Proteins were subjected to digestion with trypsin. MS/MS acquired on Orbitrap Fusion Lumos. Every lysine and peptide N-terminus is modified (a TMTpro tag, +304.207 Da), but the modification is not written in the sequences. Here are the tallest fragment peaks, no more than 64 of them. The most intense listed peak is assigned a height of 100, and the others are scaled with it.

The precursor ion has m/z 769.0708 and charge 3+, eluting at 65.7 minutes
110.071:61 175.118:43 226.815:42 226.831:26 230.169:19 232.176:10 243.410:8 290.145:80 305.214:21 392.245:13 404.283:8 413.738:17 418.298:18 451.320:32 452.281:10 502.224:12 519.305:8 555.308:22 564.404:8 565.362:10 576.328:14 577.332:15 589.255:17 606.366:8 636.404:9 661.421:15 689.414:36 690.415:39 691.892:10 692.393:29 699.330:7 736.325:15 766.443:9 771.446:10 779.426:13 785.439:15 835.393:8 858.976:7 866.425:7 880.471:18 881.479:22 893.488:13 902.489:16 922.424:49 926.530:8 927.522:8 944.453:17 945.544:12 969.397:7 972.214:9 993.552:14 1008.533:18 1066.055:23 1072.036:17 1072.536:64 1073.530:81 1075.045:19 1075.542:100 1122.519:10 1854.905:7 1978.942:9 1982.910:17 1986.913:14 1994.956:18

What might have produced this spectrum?
LTMEKGDSVFSPDDR, probability 0.99

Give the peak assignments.
y2 290.15
y8 922.42
y1 175.12
b7^2 692.39
b14^2 1066.06
intact tag 305.21
b1 418.30
b13^2 1008.53
y14^2 944.45
y5 589.26
b11^2 902.49
b9^2 785.44
y6 736.33
b4 779.43
b11-18^2 893.49
y4 502.22
y7 835.39
b5^2 606.37
b10^2 858.98

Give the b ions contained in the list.
b1, b4, b5, b7, b9, b10, b11, b13 and b14.

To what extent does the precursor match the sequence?
The computed m/z is 769.0712; the error is therefore -0.5 ppm.

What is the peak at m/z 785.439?
Assignment for m/z 785.439: b9^2, i.e. the first 9 residues (LTMEKGDSV), charge 2+.

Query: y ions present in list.
y1, y2, y4, y5, y6, y7, y8 and y14.